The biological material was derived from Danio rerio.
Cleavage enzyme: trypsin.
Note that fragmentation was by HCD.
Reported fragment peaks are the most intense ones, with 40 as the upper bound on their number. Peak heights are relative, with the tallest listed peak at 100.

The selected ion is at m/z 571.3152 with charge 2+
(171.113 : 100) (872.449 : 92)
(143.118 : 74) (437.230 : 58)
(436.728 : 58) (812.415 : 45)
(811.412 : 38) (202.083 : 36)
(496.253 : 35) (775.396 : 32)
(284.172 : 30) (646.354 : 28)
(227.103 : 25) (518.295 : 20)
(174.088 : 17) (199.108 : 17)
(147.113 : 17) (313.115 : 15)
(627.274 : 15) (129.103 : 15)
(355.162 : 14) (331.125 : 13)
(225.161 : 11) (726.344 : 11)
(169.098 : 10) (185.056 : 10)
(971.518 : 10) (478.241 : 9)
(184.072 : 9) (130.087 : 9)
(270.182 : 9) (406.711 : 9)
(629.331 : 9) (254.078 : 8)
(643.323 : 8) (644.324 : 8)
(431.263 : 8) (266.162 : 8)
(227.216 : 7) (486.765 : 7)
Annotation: 147.113 is y1, 431.263 is y4, 518.295 is y5, 646.354 is y6, 775.396 is y7, 872.449 is y8, 436.728 is y8++, 971.518 is y9, 171.113 is b2, 270.182 is b3, 129.103 is y1-H2O, 130.087 is y1-NH3, 629.331 is y6-NH3, 143.118 is a2, 199.108 is internal-PE-CO, 227.103 is internal-PE, 355.162 is internal-PEQ, 627.274 is internal-PEQSGQ, 437.230 is y8++ M+1
Ranked matches: {"AVVPEQSGQVK": "99%"}
Mods: none; Formula: C49H84N14O17; Bonds covered: 7 of 10; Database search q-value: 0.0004; From protein: Leucine-rich PPR motif-containing protein, mitochondrial (lrpprc, A0A8N1TT16); Protein positions: 77-87; Protein's organism: Danio rerio; Neutral mass: 1140.616 Da; Order taken from the database: A1-V2, G8-V10